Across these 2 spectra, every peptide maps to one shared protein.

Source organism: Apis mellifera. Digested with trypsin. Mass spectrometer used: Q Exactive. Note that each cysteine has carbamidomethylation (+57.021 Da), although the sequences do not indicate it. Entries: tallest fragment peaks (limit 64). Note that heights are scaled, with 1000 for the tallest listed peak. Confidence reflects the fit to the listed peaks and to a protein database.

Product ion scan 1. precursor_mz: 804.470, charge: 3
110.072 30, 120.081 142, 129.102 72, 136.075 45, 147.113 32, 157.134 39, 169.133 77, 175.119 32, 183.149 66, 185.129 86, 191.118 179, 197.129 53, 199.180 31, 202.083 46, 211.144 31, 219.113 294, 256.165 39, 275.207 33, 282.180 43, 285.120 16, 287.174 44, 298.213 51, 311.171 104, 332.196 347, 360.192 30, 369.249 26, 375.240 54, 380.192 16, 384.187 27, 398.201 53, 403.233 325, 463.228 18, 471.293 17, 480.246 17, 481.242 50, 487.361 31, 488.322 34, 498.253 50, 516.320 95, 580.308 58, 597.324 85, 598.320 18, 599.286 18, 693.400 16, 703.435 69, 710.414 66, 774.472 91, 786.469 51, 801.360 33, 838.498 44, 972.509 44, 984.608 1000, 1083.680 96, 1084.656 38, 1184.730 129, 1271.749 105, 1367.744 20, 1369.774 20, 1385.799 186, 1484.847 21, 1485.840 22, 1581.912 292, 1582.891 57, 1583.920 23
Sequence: AFIAIISNPVNSTVPIASEVLKK, probability 0.99
Annotated peaks: F immonium 120.081, y1-H2O+ 129.102, y1+ 147.113, internal-IA-CO 157.134, internal-PV-CO 169.133, internal-PI-CO 183.149, internal-IA 185.129, a2+ 191.118, internal-PV 197.129, internal-SN 202.083, internal-PI 211.144, b2+ 219.113, y2+ 275.207, internal-PIA 282.180, internal-IAI 298.213, internal-NPV 311.171, b3+ 332.196, a4+ 375.240, internal-SNPV 398.201, b4+ 403.233, y4+ 487.361, a5+ 488.322, internal-PIASE 498.253, b5+ 516.320, internal-PIASEV 597.324, internal-PVNSTV 598.320, y13++ 693.400, y6+ 703.435, y7+ 774.472, y9+ 984.608, y10+ 1083.680, y11+ 1184.730, y12+ 1271.749, y13+ 1385.799, y15+ 1581.912

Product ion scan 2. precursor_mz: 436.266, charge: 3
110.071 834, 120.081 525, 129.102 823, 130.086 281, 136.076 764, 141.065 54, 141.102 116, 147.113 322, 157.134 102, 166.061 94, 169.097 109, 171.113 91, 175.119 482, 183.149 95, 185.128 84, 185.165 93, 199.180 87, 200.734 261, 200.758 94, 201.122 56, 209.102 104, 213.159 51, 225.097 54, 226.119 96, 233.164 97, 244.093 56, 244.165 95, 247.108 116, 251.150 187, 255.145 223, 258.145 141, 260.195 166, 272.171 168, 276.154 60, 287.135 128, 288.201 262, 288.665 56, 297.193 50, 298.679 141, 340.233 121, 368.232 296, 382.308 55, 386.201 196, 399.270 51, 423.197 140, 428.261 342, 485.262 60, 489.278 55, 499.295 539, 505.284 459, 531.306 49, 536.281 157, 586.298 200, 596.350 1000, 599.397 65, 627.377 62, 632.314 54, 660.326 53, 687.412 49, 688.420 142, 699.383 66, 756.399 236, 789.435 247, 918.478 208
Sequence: GTQVVIIPAGVPR, probability 0.99
Annotated peaks: b2-H2O+ 141.065, y1+ 175.119, internal-PAG 226.119, y2-NH3+ 255.145, y2+ 272.171, b3+ 287.135, y6++ 298.679, b4+ 386.201, y4+ 428.261, y5+ 499.295, y6+ 596.350

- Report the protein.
  Malate dehydrogenase (408950, A0A7M7R6T1).

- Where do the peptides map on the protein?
  GTQVVIIPAGVPR (95-107), AFIAIISNPVNSTVPIASEVLKK (138-160).

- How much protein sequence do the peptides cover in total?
  The peptides include 36 of the 338 residues of the protein (11%).